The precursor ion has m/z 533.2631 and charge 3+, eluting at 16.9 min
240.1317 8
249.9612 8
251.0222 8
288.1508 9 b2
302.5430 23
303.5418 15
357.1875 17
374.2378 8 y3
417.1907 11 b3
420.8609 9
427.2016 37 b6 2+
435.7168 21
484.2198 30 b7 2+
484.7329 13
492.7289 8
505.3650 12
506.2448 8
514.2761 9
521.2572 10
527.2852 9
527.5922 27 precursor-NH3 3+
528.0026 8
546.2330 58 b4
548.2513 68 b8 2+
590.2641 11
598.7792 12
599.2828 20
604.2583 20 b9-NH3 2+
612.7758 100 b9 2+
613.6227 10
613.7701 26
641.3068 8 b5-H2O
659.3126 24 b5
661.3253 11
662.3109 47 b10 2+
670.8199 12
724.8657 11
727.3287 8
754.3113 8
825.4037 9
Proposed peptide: RMEELH[+57.0215]NQEVQK
Match confidence: 0.90
PTMs: carbamidomethylation on H6 | Theoretical neutral mass: 1596.7678 Da | Share of listed intensity explained: 58% | Cleavages seen: 9 of 11 | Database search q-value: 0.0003 | Stretches of unproven order: R1-M2, Q11-K12

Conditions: The sample analysed here came from Homo sapiens. The sample: strain: FreeStyle 293-F; material: cells; treatment: biotinylated GCGR agonist; dose: 1 µM; time: 10 min. Enzyme used for proteolysis: trypsin.